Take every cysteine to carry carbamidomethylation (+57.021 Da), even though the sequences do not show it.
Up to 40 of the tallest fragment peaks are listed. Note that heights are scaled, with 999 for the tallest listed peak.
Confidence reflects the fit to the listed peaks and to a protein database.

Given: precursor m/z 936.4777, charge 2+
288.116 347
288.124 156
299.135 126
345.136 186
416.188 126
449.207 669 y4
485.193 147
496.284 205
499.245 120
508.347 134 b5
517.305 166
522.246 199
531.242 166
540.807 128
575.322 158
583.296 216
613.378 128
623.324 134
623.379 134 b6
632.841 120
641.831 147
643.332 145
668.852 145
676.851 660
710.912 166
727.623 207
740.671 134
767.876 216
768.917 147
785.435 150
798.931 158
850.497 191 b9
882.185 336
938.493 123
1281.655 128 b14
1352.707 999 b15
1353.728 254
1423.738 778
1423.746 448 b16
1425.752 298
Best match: VPVLVDAGVGTASDAAIGME
Confidence: 75%
Neutral mass: 1870.941 Da

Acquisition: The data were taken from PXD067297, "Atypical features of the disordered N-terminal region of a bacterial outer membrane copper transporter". Sample: Caulobacter vibrioides NA1000. Experimental condition: strain: NA1000; medium: PYE. Proteins were cut into peptides with trypsin. Note that the instrument was timsTOF Pro.